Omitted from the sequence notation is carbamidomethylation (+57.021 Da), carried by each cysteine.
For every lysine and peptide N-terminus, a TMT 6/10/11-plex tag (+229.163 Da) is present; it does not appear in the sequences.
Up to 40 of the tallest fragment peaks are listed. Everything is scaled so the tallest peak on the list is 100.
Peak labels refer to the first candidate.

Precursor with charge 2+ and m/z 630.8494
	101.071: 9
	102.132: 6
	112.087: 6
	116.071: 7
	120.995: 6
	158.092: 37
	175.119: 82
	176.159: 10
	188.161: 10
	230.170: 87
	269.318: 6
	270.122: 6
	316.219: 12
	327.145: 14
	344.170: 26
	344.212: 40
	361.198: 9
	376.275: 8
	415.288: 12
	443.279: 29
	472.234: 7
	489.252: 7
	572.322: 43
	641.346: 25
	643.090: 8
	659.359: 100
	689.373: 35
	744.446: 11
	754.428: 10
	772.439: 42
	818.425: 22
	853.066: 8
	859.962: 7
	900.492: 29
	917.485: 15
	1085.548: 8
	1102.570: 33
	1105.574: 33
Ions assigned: 175.12 (y1 +R), 361.20 (y2 +W), 489.25 (y3 +Q), 689.37 (y5 +SI), 818.43 (y6 +E), 917.49 (y7 +V), 344.21 (b1 +N), 443.28 (b2 +V), 572.32 (b3 +E), 659.36 (b4 +S), 772.44 (b5 +I), 900.49 (b6 +Q), 158.09 (y1-NH3), 344.17 (y2-NH3), 472.23 (y3-NH3), 641.35 (b4-H2O), 754.43 (b5-H2O), 316.22 (a1), 415.29 (a2), 744.45 (a5), 101.07 (imm Q), 112.09 (imm R-NH3), 230.17 (cleaved tag)
Ranked matches:
#1 NVESIQWR (firm)
Mods: only the fixed ones; Chemical formula: C53[13C]4H90N15[15N]O16; Monoisotopic mass: 1259.6825 Da; Matched intensity: 81%; Cleavages seen: 7 of 7; Precursor neutral mass: 1259.684 Da; Residues whose order the peaks leave open: none

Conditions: The biological source of the sample is Homo sapiens. Lysate mix (HEK293, K-562, placenta, HepG2) incubated with kinobeads and inhibitor dose series (30 uM start, 5-fold dilution); TMT labelled, no offline fractionation, Orbitrap LC-MS/MS. The sample: material: lysate mix of HEK293, K-562, HepG2 cells and placenta; method: kinobeads pull-down, TMT labelled. Proteolysis: trypsin.